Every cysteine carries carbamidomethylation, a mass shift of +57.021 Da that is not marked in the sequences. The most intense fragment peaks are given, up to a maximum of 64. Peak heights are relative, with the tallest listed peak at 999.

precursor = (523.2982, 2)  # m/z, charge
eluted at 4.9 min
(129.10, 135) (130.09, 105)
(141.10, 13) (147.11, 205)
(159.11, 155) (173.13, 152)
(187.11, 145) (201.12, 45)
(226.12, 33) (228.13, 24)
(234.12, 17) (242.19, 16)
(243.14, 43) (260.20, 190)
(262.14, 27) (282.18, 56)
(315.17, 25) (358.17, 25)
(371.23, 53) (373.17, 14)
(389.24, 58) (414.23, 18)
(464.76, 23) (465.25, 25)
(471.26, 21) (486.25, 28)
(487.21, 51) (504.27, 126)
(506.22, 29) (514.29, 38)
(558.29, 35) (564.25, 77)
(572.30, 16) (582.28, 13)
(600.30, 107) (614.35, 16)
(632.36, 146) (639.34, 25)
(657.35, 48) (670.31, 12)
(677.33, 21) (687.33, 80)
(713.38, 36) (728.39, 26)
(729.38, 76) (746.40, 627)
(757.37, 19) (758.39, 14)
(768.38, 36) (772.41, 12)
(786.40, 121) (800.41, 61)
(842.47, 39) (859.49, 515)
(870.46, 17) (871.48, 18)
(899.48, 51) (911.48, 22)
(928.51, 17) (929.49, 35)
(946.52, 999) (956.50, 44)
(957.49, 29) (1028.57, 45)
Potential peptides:
1. VSINKDELK | secure, 99%
Molecular formula: C45H80N12O16 | Precursor error: +0.3 ppm | Matched intensity: 84% | Cleavages seen: 8 of 8 | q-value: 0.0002
Interpreted peaks:
* 129.10 = y1-H2O
* 130.09 = y1-NH3
* 147.11 = y1
* 159.11 = a2
* 173.13 = internal SI-CO
* 187.11 = b2
* 201.12 = internal SI
* 228.13 = internal IN
* 242.19 = y2-H2O
* 243.14 = internal NK
* 260.20 = y2
* 282.18 = b3-H2O
* 315.17 = internal SIN
* 371.23 = y3-H2O
* 373.17 = internal KDE
* 389.24 = y3
* 414.23 = b4
* 464.76 = y8-H2O++
* 465.25 = y8-NH3++
* 471.26 = internal INKD
* 486.25 = y4-H2O
* 487.21 = internal NKDE
* 504.27 = y4
* 514.29 = p-H2O++
* 614.35 = y5-H2O
* 632.36 = y5
* 639.34 = b6-H2O
* 657.35 = b6
* 728.39 = y6-H2O
* 729.38 = y6-NH3
* 746.40 = y6
* 786.40 = b7
* 842.47 = y7-NH3
* 859.49 = y7
* 899.48 = b8
* 928.51 = y8-H2O
* 929.49 = y8-NH3
* 946.52 = y8

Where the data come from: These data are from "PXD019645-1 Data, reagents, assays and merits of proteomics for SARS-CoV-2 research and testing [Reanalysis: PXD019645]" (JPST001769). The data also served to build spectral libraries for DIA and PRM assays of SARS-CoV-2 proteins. For digestion, trypsin was used. MS instrument: Orbitrap Fusion Lumos.